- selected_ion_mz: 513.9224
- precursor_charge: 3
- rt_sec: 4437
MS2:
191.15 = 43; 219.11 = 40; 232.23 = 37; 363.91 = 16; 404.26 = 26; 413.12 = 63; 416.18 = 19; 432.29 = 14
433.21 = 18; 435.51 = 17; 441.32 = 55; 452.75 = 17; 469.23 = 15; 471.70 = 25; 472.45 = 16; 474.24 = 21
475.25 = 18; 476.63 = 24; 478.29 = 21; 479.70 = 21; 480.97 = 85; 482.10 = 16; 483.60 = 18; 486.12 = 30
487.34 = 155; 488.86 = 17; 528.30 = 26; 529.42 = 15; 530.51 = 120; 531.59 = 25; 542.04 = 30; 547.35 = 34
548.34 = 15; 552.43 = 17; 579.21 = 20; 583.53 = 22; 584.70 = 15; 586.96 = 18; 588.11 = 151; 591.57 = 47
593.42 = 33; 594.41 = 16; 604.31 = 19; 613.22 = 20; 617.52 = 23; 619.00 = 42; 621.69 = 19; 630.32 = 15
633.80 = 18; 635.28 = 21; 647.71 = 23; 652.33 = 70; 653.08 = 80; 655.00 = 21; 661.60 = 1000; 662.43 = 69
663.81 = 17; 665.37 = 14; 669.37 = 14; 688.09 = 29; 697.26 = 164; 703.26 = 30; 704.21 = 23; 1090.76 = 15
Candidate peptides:
1. FAFDVERGTGIDGR [99%]
Molecular formula: C67H102N20O22; Calculated monoisotopic mass: 1538.7478 Da; Mass error: -1.5 ppm; Share of listed intensity explained: 54%; Source protein: Cobyrinate a,c-diamide synthase (cbiA, A0A384L560); Protein positions: 398-411; Species: Haloferax volcanii; Precursor neutral mass: 1538.745 Da
Peak assignments: a(2) 191.15 | b(2) 219.11 | y(2) 232.23 | y(9)++ 480.97 | y(10)++ 530.51 | y(11)++ 588.11 | y(12)-H2O++ 652.33 | b(12)++ 655.00 | y(12)++ 661.60 | y(13)++ 697.26

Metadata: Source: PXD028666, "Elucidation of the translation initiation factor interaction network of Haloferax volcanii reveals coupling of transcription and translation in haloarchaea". The specimen is from Haloferax volcanii. Nickel-chelating Sepharose affinity eluates dialyzed, trypsin digested, C18 desalted; nanoLC on 50 cm C18 column, Orbitrap Velos Pro, data-dependent CID or HCD MS/MS; Proteome Discoverer SEQUEST search. Recorded for this sample: material: cytoplasmic extract, nickel affinity eluate; extract: His6-tag co-affinity isolation, tryptic digest. Protein digestion was performed with trypsin. The spectra come from LTQ Orbitrap Velos, and fragmentation was by CID. Fragments were measured at unit resolution, so match them within 0.5 m/z.